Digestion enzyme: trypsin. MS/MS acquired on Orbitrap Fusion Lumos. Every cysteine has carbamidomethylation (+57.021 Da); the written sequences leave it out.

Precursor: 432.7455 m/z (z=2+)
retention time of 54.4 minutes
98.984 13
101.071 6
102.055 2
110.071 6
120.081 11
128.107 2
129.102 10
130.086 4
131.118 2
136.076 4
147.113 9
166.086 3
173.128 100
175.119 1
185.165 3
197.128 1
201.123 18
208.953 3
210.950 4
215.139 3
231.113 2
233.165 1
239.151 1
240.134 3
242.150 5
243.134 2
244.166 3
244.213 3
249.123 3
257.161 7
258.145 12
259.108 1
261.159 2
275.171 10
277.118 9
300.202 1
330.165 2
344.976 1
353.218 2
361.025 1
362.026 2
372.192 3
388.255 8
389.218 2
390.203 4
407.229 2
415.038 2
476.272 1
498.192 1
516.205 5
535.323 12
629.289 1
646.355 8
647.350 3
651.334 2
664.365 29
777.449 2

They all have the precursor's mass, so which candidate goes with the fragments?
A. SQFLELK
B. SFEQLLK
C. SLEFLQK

Candidate C. Matched fragment ions of the b and y series: 2 for A, 2 for B and 8 for C.

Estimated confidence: confident, 99%
Explained peaks: Q immonium at 101.071, E immonium at 102.055, F immonium at 120.081, y1-H2O at 129.102, y1-NH3 at 130.086, y1 at 147.113, a2 at 173.128, b2 at 201.123, int. LE-CO at 215.139, int. FL-CO at 233.165, int. LQ at 242.150, int. LE at 243.134, int. EF-CO at 249.123, y2-H2O at 257.161, y2-NH3 at 258.145, int. EF-H2O at 259.108, int. FL at 261.159, y2 at 275.171, int. EF at 277.118, b3 at 330.165, int. LEF-H2O at 372.192, y3 at 388.255, int. FLQ at 389.218, int. LEF at 390.203, y4 at 535.323, y5-H2O at 646.355, y5 at 664.365, y6 at 777.449